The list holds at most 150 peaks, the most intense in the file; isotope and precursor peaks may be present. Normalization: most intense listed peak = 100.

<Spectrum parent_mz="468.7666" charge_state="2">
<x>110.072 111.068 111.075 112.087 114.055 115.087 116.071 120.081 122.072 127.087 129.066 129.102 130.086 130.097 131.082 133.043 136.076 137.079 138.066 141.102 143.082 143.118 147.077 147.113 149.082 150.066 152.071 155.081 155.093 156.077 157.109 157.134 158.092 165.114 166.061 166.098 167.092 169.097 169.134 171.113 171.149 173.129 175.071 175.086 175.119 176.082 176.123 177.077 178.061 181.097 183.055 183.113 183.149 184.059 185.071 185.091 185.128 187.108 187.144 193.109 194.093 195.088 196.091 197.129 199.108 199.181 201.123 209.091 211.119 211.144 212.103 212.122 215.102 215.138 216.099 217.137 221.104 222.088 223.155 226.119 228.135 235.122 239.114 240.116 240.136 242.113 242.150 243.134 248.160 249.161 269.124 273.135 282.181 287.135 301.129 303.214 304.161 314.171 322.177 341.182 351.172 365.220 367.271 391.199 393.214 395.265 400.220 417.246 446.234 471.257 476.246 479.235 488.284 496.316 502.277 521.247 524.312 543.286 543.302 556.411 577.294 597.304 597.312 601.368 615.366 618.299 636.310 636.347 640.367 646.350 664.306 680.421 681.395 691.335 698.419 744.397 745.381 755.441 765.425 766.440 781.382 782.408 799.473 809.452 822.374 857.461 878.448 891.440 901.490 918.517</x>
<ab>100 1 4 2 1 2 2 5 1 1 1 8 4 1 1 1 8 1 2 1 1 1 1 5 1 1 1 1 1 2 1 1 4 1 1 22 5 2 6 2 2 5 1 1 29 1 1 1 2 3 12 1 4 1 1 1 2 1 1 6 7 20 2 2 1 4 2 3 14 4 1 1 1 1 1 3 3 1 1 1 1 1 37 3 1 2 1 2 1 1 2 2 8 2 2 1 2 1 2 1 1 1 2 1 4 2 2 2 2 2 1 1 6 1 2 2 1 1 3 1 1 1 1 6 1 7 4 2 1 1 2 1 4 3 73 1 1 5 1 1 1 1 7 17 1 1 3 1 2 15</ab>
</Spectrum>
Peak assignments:
y1 +R 175.119
y2 +E 304.161
y3 +L 417.246
y4 +A 488.284
y5 +L 601.368
y6 +P 698.419
y7 +T 799.473
b2 +HT 239.114
y1-H2O 157.109
y1-NH3 158.092
y2-NH3 287.135
y3-NH3 400.220
y4-NH3 471.257
y6-NH3 681.395
b2-H2O 221.104
b5-H2O 502.277
b6-H2O 615.366
b7-H2O 744.397
a2 211.119
int(LA-CO) 157.134
int(TP-CO) 171.113
int(TP-H2O) 181.097
int(PL-CO) 183.149
int(LA) 185.128
int(TP) 199.108
int(PL) 211.144
int(LE-CO) 215.138
int(LE) 243.134
int(PLA) 282.181
int(ALE) 314.171
int(PLAL) 395.265
int(PLALE) 524.312
imm H 110.072
imm R-NH3 112.087
imm H+i 111.075
y1+i 176.123
a2+i 212.122
b2+i 240.116
Assignment: HTPLALER [0.99]
Modifications: none
Elemental formula: C41H69N13O12
Error: -0.2 ppm
Matched intensity: 54%
Bonds covered: 7 of 7
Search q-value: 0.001
Measured neutral mass: 935.519 Da

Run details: The study covers Spodoptera frugiperda and Trichoplusia ni. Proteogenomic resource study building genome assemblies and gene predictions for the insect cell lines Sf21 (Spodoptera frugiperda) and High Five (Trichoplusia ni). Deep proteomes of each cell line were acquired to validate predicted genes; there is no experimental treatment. Sample details: strain: Sf21; material: cells; extract: tryptic peptides, high pH reversed-phase prefractionated; method: MaxQuant Andromeda peak list, HCD FTMS. Proteolytic enzyme: trypsin. Fragments with a clear isotope pattern were recalculated as singly charged ions.